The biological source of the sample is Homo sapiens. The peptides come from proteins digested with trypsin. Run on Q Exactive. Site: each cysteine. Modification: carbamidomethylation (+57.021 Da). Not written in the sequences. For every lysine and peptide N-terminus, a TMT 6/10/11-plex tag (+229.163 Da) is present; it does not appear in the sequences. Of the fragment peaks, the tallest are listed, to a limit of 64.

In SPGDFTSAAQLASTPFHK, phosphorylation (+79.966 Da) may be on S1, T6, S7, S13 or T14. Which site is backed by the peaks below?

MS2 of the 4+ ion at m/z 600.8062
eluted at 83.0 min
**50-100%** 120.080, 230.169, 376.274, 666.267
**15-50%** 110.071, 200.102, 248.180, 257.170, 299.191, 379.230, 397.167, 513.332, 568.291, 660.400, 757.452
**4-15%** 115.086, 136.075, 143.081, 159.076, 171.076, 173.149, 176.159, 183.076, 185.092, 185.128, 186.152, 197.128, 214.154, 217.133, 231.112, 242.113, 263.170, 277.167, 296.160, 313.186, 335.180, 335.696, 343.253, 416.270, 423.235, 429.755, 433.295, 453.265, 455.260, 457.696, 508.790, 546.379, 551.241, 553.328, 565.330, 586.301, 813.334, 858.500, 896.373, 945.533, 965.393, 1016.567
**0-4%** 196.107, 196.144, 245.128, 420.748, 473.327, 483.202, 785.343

What is seen for b1 at 397.167, b4 at 666.267 and b5 at 813.334 fits S1 and does not fit T6. Ion evidence (b1 at 397.167, b4 at 666.267 and b5 at 813.334) fits S1, not S7. S1 fits b1 at 397.167, b4 at 666.267 and b5 at 813.334; the alternative, S13, fails to. Modification site S1, peptide S(ph)PGDFTSAAQLASTPFHK.

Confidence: very strong, 99%
Marked peaks:
| m/z | ion |
|---|---|
| 110.071 | imm(H) |
| 115.086 | AA-CO internal |
| 120.080 | imm(F) |
| 143.081 | AA internal |
| 159.076 | SA internal |
| 185.128 | LA internal |
| 200.102 | AQ internal |
| 217.133 | PF-CO internal |
| 230.169 | whole tag |
| 245.128 | PF internal |
| 257.170 | y2(2+) |
| 313.186 | AQL internal |
| 376.274 | y1 |
| 379.230 | y4(2+) |
| 397.167 | b1 |
| 420.748 | y5-H2O(2+) |
| 429.755 | y5(2+) |
| 453.265 | b3-H3PO4 |
| 508.790 | y7(2+) |
| 513.332 | y2 |
| 551.241 | b3 |
| 565.330 | y8(2+) |
| 568.291 | b4-H3PO4 |
| 660.400 | y3 |
| 666.267 | b4 |
| 757.452 | y4 |
| 785.343 | a5 |
| 813.334 | b5 |
| 858.500 | y5 |
| 896.373 | b6-H2O |
| 945.533 | y6 |
| 1016.567 | y7 |